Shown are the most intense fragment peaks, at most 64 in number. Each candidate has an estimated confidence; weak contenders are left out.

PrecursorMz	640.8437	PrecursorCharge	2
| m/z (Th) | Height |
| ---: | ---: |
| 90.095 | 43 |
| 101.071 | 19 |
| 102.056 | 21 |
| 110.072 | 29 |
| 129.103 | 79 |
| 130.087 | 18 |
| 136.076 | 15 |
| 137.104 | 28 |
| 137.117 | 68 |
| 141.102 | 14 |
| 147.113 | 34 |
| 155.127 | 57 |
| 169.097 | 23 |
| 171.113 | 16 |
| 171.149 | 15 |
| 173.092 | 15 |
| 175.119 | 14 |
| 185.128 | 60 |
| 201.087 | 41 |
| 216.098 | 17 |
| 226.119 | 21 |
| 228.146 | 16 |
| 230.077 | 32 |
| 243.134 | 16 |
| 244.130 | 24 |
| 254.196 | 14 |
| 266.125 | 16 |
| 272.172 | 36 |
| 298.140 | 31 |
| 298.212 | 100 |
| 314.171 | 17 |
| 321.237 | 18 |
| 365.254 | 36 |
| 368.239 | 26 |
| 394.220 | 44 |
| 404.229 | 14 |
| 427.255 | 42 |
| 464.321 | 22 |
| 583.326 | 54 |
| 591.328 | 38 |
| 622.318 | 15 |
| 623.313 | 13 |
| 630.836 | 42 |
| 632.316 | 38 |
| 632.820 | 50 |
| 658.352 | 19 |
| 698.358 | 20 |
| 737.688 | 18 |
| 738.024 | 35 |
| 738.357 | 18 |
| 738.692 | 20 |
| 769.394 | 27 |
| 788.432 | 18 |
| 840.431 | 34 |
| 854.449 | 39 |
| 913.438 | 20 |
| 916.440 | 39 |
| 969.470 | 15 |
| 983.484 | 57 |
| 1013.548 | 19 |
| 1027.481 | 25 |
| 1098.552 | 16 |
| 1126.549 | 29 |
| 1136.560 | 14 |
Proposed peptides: unassigned
Measured neutral mass: 1279.673 Da

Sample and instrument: The analysed material came from Drosophila melanogaster. Sample conditions: strain: S2R+; material: cells; silac mix: Hakai knockdown (heavy) vs lacZ control knockdown (light), forward. The protein sample was treated with trypsin for digestion. Tandem mass spectra were obtained on Q Exactive Plus by means of HCD fragmentation.